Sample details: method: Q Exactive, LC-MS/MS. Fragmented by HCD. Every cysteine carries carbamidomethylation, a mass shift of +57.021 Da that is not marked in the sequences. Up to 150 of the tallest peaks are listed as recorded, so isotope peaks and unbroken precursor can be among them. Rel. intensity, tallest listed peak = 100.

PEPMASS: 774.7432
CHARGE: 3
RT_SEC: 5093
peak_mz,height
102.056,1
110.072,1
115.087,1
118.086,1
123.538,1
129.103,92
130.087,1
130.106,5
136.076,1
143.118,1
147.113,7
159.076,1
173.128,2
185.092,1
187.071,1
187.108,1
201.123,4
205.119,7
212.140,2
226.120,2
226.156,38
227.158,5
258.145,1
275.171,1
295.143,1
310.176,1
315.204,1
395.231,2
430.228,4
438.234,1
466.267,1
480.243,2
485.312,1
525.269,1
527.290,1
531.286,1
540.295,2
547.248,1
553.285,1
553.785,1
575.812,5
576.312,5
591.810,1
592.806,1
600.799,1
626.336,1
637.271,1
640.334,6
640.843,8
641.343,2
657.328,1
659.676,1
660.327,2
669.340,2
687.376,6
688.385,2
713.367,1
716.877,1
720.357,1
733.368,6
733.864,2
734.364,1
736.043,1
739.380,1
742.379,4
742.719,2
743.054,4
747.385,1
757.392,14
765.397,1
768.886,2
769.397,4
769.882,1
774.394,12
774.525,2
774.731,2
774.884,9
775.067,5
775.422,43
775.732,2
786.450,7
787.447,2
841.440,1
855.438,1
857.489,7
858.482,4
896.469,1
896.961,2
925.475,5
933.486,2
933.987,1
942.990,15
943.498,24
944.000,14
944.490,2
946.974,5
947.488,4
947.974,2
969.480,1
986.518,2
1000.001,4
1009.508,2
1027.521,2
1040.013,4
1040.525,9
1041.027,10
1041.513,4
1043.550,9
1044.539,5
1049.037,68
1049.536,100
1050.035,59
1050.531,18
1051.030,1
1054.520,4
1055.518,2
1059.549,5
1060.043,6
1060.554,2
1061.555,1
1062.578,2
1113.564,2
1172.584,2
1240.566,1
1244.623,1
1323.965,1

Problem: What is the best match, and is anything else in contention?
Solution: PKPN[Deamidated]GRTVEVAEGEAVRTPQSV (99%)

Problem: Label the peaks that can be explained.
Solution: [(1049.536, "y20++ M+1"), (1049.037, "y20++"), (1050.035, "y20++ M+2"), (226.156, "b2"), (943.498, "y18++ M+1"), (1050.531, "y20++ M+3"), (942.990, "y18++"), (944.000, "y18++ M+2"), (1041.027, "y20-NH3++ M+1"), (1040.525, "y20-NH3++"), (1043.550, "y10"), (857.489, "y8"), (786.450, "y7"), (205.119, "y2"), (733.368, "b14++"), (687.376, "y6"), (1060.043, "b20++ M+1"), (640.334, "b12++"), (227.158, "b2 M+1"), (575.812, "b11++"), (1059.549, "b20++"), (576.312, "b11++ M+1"), (1040.013, "y20-H2O++"), (430.228, "y4"), (540.295, "b10++"), (768.886, "b15++"), (1060.554, "b20++ M+2"), (787.447, "y7 M+1"), (733.864, "b14++ M+1"), (1172.584, "y11"), (986.518, "y9"), (660.327, "b13-NH3++"), (688.385, "y6 M+1"), (734.364, "b14++ M+2"), (187.108, "y2-H2O"), (896.469, "b17++"), (438.234, "b4"), (118.086, "y1"), (102.056, "Imm-E")]

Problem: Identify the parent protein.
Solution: Protein LYRIC (MTDH, Q86UE4), residues 126 to 147.

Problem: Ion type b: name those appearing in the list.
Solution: b2, b4, b10, b11, b12, b14, b15, b17 and b20.